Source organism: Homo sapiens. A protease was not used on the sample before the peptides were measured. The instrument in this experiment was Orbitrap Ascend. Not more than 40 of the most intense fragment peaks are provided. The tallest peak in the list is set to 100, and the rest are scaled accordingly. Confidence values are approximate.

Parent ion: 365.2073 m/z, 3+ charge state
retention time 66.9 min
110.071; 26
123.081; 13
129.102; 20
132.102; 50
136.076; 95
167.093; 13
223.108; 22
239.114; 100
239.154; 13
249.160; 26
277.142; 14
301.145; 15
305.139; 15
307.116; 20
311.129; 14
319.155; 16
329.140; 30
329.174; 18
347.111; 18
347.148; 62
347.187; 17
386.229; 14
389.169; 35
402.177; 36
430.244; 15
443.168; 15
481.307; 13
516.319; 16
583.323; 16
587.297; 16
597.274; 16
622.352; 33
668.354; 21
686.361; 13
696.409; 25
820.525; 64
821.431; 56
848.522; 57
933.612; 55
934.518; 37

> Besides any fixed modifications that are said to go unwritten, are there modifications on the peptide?
None.

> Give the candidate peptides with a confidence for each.
THYGKVYLL
Assignment confidence: 98%

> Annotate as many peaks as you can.
110.07: imm(H), 132.10: y1, 136.08: imm(Y), 239.11: b2, 402.18: b3, 587.30: b5, 668.35: b6-H2O, 686.36: b6

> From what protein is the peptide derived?
Vacuolar protein sorting-associated protein 41 homolog (VPS41, P49754), residues 62 to 70.

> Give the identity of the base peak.
m/z 239.114 corresponds to b2, i.e. the first 2 residues (TH), charge 1+.

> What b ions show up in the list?
b2, b3, b5 and b6.

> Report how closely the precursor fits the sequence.
We calculate m/z 365.2062, so the error is +3.0 ppm.